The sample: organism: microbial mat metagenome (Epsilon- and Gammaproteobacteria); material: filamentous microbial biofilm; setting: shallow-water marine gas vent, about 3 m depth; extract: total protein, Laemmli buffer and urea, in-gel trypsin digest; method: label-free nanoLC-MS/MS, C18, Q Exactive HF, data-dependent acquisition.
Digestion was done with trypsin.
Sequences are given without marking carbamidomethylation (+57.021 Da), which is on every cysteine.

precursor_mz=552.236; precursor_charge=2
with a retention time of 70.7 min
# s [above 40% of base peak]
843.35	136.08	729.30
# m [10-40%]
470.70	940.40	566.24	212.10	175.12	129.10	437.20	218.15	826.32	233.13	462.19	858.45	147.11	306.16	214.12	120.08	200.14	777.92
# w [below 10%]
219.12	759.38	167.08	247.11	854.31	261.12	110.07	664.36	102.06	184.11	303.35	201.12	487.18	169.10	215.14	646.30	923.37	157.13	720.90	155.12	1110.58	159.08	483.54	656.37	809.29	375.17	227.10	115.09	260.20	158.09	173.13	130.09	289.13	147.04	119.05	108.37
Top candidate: YPNYEMMR - 0.99
Elemental formula: C48H70N12O14S2; Monoisotopic mass: 1102.4576 Da; Explained intensity: 68%; Bond coverage: 7 of 7; Neutral mass: 1102.457 Da; Residues the ladder does not order: none
Ions assigned:
102.06 imm E
136.08 imm Y
158.09 y1-NH3
175.12 y1
184.11 internal PN-CO
212.10 internal PN
233.13 a2
261.12 b2
289.13 y2-NH3
306.16 y2
375.17 b3
437.20 y3
462.19 y7-NH3 2+
470.70 y7 2+
566.24 y4
729.30 y5
826.32 y6-NH3
843.35 y6
923.37 y7-NH3
940.40 y7